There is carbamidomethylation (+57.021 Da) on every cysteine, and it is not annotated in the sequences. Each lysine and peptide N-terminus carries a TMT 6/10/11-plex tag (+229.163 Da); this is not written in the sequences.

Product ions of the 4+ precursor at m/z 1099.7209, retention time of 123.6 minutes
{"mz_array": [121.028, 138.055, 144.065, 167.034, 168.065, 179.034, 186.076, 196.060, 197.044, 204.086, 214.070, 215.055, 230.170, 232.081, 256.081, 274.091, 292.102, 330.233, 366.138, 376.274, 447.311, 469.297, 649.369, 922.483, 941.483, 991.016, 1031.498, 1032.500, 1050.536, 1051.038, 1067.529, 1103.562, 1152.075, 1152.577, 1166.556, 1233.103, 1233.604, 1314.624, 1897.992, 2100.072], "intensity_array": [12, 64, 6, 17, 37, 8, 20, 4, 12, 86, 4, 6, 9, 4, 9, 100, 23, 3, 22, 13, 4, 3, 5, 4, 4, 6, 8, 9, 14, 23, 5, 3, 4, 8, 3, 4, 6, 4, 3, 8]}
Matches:
1. NSSLCALCIGSEK plus an N-glycan near 2499 Da; its composition is open (prob. 90%)
Observed mass: 4394.854 Da
Fragment assignments: 138.06 ox HexNAc fragment | 144.07 ox HexNAc fragment | 168.07 ox HexNAc-2H2O | 186.08 ox HexNAc-H2O | 204.09 ox HexNAc | 230.17 cleaved tag | 366.14 ox HexHexNAc | 376.27 y(1) | 649.37 y(4) | 922.48 y(6) | 1050.54 Y1(2+) | 1051.04 Y1(2+) M+1 | 1152.08 Y2(2+) | 1152.58 Y2(2+) M+1 | 1233.10 Y3(2+) | 1233.60 Y3(2+) M+1 | 2100.07 Y1

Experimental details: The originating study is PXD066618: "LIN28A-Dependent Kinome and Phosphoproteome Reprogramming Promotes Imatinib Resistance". The sample was prepared from Homo sapiens. The study compares the proteome and phosphoproteome of the K562 chronic myeloid leukemia cell line with an imatinib-resistant derivative (ImR), cultured with or without imatinib, to find mediators of tyrosine kinase inhibitor resistance. Further TMT plexes compare ImR cells with LIN28A shRNA knockdown against scrambled control, and K562 cells overexpressing LIN28A against empty vector. Each run is a high-pH fraction of one multiplexed TMT-11plex pool, so conditions are mixed within each run. Sample details: material: cells; medium: IMDM with GlutaMAX and 10% fetal bovine serum; extract: pSer/pThr phosphopeptides (Ti4+-IMAC). For digestion, trypsin was used. Which instrument and fragmentation? Q Exactive Plus and HCD.